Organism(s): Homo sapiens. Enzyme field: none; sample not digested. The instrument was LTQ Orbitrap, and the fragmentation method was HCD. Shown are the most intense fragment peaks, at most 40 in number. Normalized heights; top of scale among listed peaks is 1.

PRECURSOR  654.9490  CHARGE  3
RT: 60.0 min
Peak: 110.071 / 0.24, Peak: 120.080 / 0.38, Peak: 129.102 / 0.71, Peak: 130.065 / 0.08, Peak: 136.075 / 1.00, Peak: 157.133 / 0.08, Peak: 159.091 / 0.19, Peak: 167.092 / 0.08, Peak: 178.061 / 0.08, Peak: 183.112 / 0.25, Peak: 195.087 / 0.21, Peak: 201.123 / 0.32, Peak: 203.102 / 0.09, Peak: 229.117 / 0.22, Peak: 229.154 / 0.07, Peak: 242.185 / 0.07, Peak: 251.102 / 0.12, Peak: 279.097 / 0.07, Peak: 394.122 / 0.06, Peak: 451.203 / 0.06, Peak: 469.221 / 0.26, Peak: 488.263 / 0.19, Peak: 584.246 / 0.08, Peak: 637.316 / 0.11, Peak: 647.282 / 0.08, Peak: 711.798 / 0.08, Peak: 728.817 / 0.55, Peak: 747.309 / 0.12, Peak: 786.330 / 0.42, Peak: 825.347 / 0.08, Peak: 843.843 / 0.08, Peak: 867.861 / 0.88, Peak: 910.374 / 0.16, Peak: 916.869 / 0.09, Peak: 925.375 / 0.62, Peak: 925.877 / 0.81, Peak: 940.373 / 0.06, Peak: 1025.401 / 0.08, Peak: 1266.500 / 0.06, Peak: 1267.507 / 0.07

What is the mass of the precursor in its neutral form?
1961.825 Da. Working: subtract the proton mass 1.00728 from the m/z, then multiply by 3.

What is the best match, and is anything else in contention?
  LDYDFQRDYYDRMY - 0.99

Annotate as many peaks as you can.
120.080 Imm-F
136.075 Imm-Y
201.123 a2+
229.117 b2+
251.102 internal DY-CO
279.097 internal DY
394.122 internal DYD
469.221 y3+
584.246 y4+
728.817 y10++
747.309 y5+
786.330 y11++
867.861 y12++
910.374 y6+
916.869 y13-NH3++
925.375 y13++
925.877 y13++ isotope
1025.401 y7+

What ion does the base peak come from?
At m/z 136.075 the ion is Imm-Y, which denotes the immonium ion of tyrosine.

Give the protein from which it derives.
Heterogeneous nuclear ribonucleoproteins C1/C2 (HNRNPC, P07910), residues 124 to 137.

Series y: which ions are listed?
y3, y4, y5, y6, y7, y10, y11, y12 and y13.